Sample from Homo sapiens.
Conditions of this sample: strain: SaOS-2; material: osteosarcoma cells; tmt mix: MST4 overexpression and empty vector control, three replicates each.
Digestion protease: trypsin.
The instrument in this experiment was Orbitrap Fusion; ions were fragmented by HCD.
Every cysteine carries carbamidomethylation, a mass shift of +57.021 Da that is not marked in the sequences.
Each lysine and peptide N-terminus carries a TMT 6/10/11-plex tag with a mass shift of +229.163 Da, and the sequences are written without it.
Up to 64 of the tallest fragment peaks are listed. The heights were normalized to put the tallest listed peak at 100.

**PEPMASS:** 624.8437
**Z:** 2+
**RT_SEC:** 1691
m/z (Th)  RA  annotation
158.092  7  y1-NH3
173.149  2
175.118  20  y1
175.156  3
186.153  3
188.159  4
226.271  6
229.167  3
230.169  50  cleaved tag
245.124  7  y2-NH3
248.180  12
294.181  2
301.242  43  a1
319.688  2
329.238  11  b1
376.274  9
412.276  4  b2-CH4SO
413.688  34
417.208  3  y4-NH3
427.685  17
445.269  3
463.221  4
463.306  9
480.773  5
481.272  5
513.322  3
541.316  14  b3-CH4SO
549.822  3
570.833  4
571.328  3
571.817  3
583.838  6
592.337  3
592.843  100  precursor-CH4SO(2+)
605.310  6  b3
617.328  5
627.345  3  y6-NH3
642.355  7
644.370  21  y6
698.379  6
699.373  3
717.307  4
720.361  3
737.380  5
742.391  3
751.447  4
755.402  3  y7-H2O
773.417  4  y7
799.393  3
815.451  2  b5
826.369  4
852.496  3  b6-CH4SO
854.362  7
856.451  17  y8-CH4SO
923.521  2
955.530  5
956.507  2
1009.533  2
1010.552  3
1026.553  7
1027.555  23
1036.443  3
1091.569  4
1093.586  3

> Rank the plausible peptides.
VM(ox)EPLTASR
ID confidence: 99%
Other candidates: n/a

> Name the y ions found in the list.
y1, y6 and y7.

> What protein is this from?
Suppressor of SWI4 1 homolog (PPAN, Q9NQ55), residues 53 to 61.

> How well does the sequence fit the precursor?
The calculated m/z equals 624.8446; accordingly, the error equals -1.5 ppm.

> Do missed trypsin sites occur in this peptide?
The peptide contains none.